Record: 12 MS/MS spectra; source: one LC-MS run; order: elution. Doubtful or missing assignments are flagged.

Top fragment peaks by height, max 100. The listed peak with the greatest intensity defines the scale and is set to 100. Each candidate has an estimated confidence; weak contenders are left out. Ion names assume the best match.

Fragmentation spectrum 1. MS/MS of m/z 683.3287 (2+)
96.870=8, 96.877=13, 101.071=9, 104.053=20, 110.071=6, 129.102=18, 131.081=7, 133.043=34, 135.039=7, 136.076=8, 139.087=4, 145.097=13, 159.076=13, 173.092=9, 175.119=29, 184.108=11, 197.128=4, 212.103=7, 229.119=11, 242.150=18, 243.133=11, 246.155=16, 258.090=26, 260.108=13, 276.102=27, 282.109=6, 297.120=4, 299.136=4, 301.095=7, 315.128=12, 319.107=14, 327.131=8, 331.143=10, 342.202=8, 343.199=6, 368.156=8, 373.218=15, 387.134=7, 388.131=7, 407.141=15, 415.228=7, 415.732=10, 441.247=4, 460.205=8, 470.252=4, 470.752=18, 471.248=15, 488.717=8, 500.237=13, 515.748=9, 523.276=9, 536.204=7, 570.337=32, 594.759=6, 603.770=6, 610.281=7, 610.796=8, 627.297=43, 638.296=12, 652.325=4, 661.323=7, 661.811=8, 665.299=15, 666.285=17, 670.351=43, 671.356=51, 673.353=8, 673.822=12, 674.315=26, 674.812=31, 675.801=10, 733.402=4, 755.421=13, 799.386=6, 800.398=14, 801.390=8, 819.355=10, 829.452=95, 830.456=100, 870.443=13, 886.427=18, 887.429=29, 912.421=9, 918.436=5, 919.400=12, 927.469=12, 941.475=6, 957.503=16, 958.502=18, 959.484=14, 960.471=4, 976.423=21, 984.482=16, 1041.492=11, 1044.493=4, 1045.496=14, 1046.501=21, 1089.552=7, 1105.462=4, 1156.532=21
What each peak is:
830.46	y8 isotope
829.45	y8
175.12	y1
276.10	b3
258.09	b3-H2O
104.05	imm M
470.75	y9-H2O++ isotope
958.50	y9 isotope
957.50	y9
407.14	b4
373.22	y3
415.73	y8++ isotope
101.07	imm Q
415.23	y8++
470.25	y9-H2O++
Top hit: GSMMQPSSGKPTR with an M+2 precursor
How sure: outside chance, 30%
Other contenders: GSMMQ(deam)PSSGKPTR with an M+1 precursor (outside chance, 20%)

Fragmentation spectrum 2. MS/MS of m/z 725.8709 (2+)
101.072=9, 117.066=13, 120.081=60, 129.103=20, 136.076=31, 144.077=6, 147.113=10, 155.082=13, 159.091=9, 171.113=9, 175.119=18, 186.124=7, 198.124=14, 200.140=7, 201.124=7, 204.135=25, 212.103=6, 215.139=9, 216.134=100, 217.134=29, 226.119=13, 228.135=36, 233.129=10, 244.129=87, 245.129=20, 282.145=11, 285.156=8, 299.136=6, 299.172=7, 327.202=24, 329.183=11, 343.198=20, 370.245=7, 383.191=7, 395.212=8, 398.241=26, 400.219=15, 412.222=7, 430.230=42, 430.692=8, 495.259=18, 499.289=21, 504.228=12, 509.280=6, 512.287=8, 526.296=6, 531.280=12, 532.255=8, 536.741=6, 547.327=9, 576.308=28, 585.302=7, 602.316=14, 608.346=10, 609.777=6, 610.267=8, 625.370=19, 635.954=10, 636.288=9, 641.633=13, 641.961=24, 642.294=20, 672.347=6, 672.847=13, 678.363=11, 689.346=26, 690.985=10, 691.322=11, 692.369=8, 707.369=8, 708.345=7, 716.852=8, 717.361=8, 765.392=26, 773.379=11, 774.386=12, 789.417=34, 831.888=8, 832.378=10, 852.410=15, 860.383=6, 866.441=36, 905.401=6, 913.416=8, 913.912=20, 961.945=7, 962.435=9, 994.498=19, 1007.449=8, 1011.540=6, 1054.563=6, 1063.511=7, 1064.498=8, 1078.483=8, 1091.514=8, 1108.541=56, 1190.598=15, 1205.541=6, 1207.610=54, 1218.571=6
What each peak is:
216.13	a2
244.13	b2
1108.54	y10
1207.61	y11
866.44	y8
765.39	y7
343.20	b3
994.50	y9
175.12	y1
117.07	a1
226.12	b2-H2O
678.36	y6
773.38	b7
101.07	imm Q
717.36	precursor-NH3++
1091.51	y10-NH3
585.30	b5
Top hit: (cam)-SVVNQTSMSATIR
How sure: favoured, 65%

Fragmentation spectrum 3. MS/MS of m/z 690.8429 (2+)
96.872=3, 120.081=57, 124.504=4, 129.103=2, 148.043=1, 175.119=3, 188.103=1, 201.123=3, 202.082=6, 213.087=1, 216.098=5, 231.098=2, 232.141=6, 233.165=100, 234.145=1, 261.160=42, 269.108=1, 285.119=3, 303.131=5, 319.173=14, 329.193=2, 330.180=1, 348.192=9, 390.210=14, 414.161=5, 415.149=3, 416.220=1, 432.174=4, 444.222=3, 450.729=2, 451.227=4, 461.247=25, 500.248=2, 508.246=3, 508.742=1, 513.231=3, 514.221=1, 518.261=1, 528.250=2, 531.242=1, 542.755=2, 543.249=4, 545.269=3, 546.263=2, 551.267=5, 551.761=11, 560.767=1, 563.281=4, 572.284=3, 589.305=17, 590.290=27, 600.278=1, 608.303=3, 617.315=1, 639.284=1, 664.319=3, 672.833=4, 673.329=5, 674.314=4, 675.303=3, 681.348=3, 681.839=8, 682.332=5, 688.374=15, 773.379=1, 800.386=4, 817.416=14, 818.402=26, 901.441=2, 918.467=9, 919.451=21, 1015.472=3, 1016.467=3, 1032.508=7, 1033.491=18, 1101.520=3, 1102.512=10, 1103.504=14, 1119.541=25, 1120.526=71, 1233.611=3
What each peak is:
233.17	a2
1120.53	y11
120.08	imm F
261.16	b2
590.29	y6
818.40	y8
461.25	y5
919.45	y9
1033.49	y10
1103.50	y11-NH3
319.17	y3
390.21	y4
551.76	y11-H2O++
1102.51	y11-H2O
348.19	b3
681.84	precursor-H2O++
232.14	y2
202.08	internal SN
216.10	internal NT
682.33	precursor-NH3++
303.13	internal SNT
674.31	b6-H2O
432.17	internal SNTE
800.39	y8-H2O
451.23	y9-H2O++
563.28	b5
285.12	internal SNT-H2O
1016.47	y10-NH3
175.12	y1
545.27	b5-H2O
608.30	y12-H2O++
508.25	y10-H2O++
201.12	internal LS
444.22	b4-H2O
675.30	b6-NH3
1233.61	y12
572.28	y6-H2O
1015.47	y10-H2O
901.44	y9-H2O
546.26	b5-NH3
231.10	internal TE
213.09	internal TE-H2O
188.10	internal NT-CO
330.18	b3-H2O
617.32	y12++
508.74	y10-NH3++
773.38	b7-H2O
560.77	y11++
Top hit: FLSNTEVQ(deam)AASGR
How sure: outside chance, 35%

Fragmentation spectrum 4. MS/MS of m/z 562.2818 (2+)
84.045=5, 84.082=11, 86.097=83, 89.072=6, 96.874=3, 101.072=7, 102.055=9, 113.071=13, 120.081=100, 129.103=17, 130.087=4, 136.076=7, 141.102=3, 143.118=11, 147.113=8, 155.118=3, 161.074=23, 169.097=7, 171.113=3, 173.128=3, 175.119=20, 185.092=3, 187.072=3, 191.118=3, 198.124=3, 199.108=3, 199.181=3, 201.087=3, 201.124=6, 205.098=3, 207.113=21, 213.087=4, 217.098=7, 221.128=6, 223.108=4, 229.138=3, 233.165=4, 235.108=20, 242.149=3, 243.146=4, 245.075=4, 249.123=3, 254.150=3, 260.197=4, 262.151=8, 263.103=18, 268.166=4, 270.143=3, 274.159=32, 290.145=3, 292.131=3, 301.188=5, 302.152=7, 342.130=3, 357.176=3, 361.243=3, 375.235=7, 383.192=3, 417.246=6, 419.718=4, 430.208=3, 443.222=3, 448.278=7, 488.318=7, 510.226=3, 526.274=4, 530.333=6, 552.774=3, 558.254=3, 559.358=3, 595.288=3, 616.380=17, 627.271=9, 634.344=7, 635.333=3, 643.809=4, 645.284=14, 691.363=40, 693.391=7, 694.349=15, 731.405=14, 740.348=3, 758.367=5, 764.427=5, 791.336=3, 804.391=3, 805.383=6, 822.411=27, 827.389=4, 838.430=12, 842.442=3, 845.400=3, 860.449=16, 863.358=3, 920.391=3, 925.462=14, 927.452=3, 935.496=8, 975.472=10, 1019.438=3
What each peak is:
120.08	imm F
86.10	imm L/I
175.12	y1
235.11	a2
263.10	b2
616.38	y6
860.45	y8
731.41	y7
975.47	y9
102.06	imm E
262.15	y2
488.32	y4
375.24	y3
84.05	imm E-H2O
842.44	y8-H2O
552.77	precursor-H2O++
357.18	internal DGAL
559.36	y5
242.15	internal GAL
Top hit: FDEDGALISR with an M+1 precursor
How sure: probable, 90%
Intensity explained: 39%; Order taken from the database: none

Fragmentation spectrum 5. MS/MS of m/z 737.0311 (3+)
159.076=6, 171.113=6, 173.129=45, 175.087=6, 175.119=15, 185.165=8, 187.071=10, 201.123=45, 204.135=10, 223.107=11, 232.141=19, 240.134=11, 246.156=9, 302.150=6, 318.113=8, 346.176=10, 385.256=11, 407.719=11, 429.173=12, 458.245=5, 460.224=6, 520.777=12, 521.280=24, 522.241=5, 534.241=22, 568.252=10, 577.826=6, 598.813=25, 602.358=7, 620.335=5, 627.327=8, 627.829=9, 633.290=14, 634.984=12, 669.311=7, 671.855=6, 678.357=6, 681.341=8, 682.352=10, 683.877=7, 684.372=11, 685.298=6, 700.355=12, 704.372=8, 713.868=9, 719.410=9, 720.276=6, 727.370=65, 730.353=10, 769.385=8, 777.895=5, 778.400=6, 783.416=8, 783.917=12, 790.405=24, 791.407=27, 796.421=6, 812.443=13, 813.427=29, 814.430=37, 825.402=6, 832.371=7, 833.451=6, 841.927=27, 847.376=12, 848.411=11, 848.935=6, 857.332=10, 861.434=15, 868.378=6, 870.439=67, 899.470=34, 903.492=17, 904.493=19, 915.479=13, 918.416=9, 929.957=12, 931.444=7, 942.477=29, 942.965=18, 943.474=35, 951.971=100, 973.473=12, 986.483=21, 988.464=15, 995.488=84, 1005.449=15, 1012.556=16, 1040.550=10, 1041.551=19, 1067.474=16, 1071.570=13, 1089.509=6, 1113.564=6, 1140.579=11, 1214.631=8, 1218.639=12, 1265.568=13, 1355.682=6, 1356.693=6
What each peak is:
814.43	b7 isotope
943.47	b8 isotope
942.48	b8
813.43	b7
534.24	y9++
232.14	y2
1067.47	y9
988.46	b17++
175.12	y1
633.29	y11++
1265.57	y11
429.17	y7++
700.36	b6
1140.58	b10
730.35	precursor-H2O+++
857.33	y7
720.28	y6
Top hit: RFNPANLEPTPLHEDEDGR with an M+2 precursor
How sure: favoured, 75%

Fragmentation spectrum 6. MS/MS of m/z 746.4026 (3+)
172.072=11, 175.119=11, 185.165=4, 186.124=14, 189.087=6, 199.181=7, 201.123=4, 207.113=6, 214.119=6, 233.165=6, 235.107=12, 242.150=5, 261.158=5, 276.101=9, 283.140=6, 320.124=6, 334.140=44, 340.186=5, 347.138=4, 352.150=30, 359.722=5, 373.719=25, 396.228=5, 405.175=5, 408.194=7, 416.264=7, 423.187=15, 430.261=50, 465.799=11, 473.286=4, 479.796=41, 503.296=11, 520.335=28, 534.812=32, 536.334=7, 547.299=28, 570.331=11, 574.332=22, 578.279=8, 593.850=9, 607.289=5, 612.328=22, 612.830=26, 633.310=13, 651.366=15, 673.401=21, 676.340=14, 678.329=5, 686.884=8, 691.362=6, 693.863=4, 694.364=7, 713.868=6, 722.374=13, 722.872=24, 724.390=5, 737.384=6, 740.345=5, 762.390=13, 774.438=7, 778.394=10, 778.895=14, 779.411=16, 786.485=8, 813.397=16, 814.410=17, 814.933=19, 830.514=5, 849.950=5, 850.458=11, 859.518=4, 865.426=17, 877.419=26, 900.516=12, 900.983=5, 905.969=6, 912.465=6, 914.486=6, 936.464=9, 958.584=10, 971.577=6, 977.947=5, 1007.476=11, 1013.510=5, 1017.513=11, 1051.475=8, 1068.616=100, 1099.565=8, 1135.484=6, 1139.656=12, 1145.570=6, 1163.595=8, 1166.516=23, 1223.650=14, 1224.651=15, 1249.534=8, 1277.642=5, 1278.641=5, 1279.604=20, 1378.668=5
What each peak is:
430.26	b7++
479.80	b8++
520.34	b4
373.72	b6++
1166.52	y11
1279.60	y12
865.43	y8
651.37	b11++
958.58	b8
778.39	y7
593.85	b10++
936.46	y9
578.28	y5
686.88	b12++
694.36	y19+++
536.33	b9++
691.36	y6
1378.67	y13
340.19	internal PEL
859.52	b7
Top hit: RLLHPELVIDDASSLSDTQK
How sure: secure, 99%
Intensity explained: 24%; Cleavage: one end was not made by the enzyme; Order taken from the database: L2-H4, P5-E6, S16-K20

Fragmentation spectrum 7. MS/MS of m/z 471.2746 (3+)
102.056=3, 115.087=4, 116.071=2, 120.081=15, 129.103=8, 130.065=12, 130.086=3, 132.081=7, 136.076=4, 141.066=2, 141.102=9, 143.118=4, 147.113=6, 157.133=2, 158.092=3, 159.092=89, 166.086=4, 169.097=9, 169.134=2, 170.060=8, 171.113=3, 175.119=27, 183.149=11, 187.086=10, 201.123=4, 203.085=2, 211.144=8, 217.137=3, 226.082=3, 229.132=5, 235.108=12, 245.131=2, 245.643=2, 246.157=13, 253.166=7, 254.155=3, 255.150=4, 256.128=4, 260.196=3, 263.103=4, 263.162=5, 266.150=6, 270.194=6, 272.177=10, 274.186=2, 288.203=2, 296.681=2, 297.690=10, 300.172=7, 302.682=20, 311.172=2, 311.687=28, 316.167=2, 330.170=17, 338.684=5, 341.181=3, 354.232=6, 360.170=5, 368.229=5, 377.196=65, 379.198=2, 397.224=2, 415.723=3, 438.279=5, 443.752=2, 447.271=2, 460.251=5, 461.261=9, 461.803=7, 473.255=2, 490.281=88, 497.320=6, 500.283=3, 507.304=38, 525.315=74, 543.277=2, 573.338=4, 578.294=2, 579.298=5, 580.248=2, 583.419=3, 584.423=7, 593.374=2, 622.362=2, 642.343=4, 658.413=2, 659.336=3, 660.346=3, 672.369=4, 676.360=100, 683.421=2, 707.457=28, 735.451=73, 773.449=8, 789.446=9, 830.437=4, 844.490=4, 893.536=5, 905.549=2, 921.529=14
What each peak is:
676.36	y5
159.09	imm W
490.28	y4
525.32	b5
735.45	b7
377.20	y3
507.30	b5-H2O
311.69	b6++
707.46	a7
175.12	y1
302.68	b6-H2O++
330.17	y5-NH3++
921.53	b8
246.16	y2
183.15	internal PL-CO
272.18	internal LW-CO
169.10	internal PA
789.45	y6
141.10	internal PA-CO
211.14	internal PL
253.17	b2-NH3
300.17	internal LW
270.19	b2
497.32	a5
360.17	y3-NH3
229.13	y2-NH3
263.16	b5++
338.68	y5++
893.54	a8
368.23	b7++
438.28	b4
256.13	internal PAS
254.16	b5-H2O++
158.09	y1-NH3
217.14	internal LM-CO
659.34	y5-NH3
443.75	y7++
622.36	b6
245.64	y4++
473.26	y4-NH3
397.22	internal PLW
245.13	internal LM
316.17	internal LMA
203.09	internal MA
Top hit: LRPASPLWLMAR with an M+1 precursor
How sure: secure, 99%
Intensity explained: 76%; Order taken from the database: L1-R2, P3-A4

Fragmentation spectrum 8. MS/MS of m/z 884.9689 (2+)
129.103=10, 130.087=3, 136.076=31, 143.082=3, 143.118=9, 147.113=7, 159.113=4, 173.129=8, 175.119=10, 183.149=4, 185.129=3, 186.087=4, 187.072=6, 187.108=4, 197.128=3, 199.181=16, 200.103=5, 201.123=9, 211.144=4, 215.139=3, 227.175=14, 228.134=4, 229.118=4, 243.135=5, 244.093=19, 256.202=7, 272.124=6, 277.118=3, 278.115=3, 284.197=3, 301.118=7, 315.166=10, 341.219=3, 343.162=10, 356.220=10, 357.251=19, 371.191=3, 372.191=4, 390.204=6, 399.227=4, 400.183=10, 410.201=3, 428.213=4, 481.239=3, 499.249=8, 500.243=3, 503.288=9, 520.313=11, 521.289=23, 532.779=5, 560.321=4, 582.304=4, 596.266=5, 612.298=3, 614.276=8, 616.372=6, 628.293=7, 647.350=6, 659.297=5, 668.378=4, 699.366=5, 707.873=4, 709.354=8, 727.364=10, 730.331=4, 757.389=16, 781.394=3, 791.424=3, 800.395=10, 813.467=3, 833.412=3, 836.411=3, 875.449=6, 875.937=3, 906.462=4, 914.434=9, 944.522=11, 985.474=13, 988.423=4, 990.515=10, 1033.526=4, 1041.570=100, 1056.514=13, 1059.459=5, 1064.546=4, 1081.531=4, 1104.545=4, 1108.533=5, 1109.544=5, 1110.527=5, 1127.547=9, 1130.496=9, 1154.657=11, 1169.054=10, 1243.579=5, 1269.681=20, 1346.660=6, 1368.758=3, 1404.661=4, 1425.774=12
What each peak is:
1041.57	y11
521.29	y11++
1269.68	y13
244.09	b3
1425.77	y15
1154.66	y12
944.52	y10
175.12	y1
343.16	b4
400.18	b5
315.17	a4
727.36	b8
503.29	y5
499.25	b6
614.28	b7
709.35	b8-H2O
187.07	b2
647.35	y7
272.12	internal GVD
699.37	a8
596.27	b7-H2O
372.19	a5
560.32	y6
228.13	internal AGV
371.19	internal VGVD
1368.76	y14
481.24	b6-H2O
Top hit: DAGVGVDLPPSLSGGLASR with an M+1 precursor
How sure: secure, 99%
Intensity explained: 41%; Order taken from the database: D1-A2, P10-L12, G15-S18

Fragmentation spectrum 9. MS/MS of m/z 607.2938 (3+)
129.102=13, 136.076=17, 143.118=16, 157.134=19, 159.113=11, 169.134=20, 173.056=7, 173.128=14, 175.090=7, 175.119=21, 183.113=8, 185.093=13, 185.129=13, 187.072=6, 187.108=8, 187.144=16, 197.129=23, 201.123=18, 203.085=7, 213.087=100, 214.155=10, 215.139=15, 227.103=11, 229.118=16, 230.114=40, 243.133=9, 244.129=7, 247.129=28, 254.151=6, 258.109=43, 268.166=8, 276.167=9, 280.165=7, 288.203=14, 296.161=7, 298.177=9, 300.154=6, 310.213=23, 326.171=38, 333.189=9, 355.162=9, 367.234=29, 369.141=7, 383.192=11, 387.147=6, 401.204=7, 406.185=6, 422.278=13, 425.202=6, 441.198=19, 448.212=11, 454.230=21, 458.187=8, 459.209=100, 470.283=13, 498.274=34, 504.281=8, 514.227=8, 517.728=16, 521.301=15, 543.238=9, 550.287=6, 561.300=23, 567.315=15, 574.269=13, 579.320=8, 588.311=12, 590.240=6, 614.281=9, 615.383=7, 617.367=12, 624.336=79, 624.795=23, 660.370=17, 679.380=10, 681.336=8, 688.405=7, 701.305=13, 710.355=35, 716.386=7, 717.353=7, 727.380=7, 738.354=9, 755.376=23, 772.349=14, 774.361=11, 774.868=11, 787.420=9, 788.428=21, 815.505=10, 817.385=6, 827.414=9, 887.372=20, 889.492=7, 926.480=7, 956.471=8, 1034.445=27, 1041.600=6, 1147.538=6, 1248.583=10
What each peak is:
1034.45	y9
624.80	y11++
175.12	y1
887.37	y8
517.73	y9++
772.35	y7
574.27	y10++
701.31	y6
774.87	y14++ isotope
774.36	y14++
1248.58	y11
543.24	y4
614.28	y5
681.34	y12++
458.19	b5
173.06	b2
244.13	a3
369.14	b4-H2O
1147.54	y10
406.19	y3
387.15	b4
Top hit: N(deam)GVDAITLFDASAHAC(cam)R with an M+1 precursor
How sure: favoured, 80%
Other contenders: NGVDAITLFDASAHAC(cam)R with an M+2 precursor (outside chance, 5%)

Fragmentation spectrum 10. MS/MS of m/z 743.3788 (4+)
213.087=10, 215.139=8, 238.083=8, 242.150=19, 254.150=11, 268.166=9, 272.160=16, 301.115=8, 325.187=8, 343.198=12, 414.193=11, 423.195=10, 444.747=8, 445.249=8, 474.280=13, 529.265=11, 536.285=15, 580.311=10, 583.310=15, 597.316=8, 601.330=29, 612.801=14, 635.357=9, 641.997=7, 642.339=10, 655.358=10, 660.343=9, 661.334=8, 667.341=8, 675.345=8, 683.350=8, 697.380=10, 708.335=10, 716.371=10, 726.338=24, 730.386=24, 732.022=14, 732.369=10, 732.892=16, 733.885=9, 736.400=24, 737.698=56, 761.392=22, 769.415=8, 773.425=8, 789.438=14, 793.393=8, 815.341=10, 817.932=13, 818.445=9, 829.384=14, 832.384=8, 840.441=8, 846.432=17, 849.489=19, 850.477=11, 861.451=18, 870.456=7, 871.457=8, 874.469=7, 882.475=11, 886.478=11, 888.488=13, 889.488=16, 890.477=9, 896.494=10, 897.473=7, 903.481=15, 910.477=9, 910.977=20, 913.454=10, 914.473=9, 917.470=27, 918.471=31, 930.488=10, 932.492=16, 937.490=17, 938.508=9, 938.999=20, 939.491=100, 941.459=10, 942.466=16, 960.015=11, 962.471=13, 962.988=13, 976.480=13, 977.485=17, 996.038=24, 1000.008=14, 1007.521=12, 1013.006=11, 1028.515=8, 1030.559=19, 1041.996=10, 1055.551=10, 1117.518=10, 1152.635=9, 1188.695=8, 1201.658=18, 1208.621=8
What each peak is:
939.49	y18++
996.04	y19++
761.39	y22+++
910.98	y17++
242.15	b3
272.16	internal LAS
732.89	y13++
903.48	y8-NH3
789.44	y14++
474.28	y4
1007.52	y9
254.15	internal LAS-H2O
882.48	y16++
815.34	b10-H2O
642.34	y6-H2O
697.38	y12++
930.49	y18-H2O++
660.34	y6
301.12	internal GGGE
773.43	y7
597.32	y10++
Top hit: AAVSADSSGSFIGGGELASLK(cm)SFIADGNKR
How sure: uncertain, 40%

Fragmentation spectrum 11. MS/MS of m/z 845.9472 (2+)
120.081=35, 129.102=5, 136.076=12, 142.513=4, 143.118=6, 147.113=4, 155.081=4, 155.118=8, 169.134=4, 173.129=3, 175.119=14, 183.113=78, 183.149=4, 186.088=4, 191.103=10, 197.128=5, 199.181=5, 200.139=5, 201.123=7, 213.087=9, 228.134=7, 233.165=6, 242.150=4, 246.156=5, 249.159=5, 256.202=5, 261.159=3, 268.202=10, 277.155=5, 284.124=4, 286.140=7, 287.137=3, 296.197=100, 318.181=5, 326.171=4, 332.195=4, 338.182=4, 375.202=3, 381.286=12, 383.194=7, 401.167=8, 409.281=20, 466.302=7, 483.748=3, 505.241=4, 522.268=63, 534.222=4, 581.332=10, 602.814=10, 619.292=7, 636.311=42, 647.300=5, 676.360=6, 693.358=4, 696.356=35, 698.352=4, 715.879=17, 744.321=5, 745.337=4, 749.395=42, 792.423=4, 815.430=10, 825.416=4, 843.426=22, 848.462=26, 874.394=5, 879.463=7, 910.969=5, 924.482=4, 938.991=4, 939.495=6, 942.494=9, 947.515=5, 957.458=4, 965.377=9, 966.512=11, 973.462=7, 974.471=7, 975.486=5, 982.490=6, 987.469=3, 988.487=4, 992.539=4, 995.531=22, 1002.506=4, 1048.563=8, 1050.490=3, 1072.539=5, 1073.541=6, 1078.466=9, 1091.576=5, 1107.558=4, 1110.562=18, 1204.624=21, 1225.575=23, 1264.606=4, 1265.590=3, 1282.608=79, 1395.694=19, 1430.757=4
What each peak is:
296.20	b3
1282.61	y11
183.11	b2
522.27	y4
636.31	y5
749.40	y6
696.36	b7
120.08	imm F
848.46	y7
1225.58	y10
843.43	b8
995.53	y8
409.28	b4
1395.69	y12
1110.56	y9
175.12	y1
381.29	a4
136.08	imm Y
815.43	a8
268.20	a3
581.33	b6
942.49	b9
401.17	internal LGDD
155.12	a2
466.30	b5
228.13	internal LN
286.14	internal LGD
200.14	internal LN-CO
505.24	y4-NH3
698.35	y12++
825.42	b8-H2O
1264.61	y11-H2O
924.48	b9-H2O
338.18	y2
1265.59	y11-NH3
Top hit: (+26)-VGLLGDDFVLNPSYR
How sure: probable, 90%
Intensity explained: 68%; Order taken from the database: V1-G2, P12-S13

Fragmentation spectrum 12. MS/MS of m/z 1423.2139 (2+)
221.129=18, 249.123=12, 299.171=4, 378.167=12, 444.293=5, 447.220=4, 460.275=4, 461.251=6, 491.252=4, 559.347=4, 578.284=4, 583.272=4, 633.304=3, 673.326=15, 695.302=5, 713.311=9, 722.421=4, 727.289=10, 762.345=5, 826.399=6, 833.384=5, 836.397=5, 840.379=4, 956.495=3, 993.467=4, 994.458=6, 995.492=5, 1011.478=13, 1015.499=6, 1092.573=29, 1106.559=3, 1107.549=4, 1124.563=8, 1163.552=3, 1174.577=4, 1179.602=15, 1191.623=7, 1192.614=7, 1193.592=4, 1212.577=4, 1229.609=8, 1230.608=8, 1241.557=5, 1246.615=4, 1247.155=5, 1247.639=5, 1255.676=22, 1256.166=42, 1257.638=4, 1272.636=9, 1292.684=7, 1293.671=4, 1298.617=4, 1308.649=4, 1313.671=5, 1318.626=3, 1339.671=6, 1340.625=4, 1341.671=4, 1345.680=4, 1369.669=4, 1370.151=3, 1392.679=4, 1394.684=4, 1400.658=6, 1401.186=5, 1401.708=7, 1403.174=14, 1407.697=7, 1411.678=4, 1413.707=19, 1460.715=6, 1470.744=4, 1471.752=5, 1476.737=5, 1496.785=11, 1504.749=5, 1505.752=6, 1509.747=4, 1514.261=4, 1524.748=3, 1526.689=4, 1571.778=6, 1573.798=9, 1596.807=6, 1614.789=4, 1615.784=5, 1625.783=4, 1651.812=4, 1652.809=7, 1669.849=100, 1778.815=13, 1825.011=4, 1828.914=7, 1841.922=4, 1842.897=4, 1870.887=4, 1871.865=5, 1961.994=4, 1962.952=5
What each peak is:
1255.68	y23++
1413.71	precursor-NH3++
1407.70	y13
1652.81	b15
1191.62	y11
1828.91	y17
1339.67	b12
1015.50	b9
1505.75	b14-H2O
444.29	y4
1247.16	y23-NH3++
1504.75	y14
1107.55	b20++
1870.89	b17
1842.90	a17
Top hit: SMDQVNALRPLNPSESMPFVGEVLGR with an M+2 precursor
How sure: favoured, 75%

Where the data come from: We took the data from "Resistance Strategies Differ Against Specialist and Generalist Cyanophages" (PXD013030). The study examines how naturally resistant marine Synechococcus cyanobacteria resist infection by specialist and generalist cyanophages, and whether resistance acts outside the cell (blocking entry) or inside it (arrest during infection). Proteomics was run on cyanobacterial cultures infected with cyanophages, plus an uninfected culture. The sample: organism: Synechococcus; treatment: cyanophage infection. enzyme=trypsin. MS/MS on Q Exactive, fragmentation by HCD.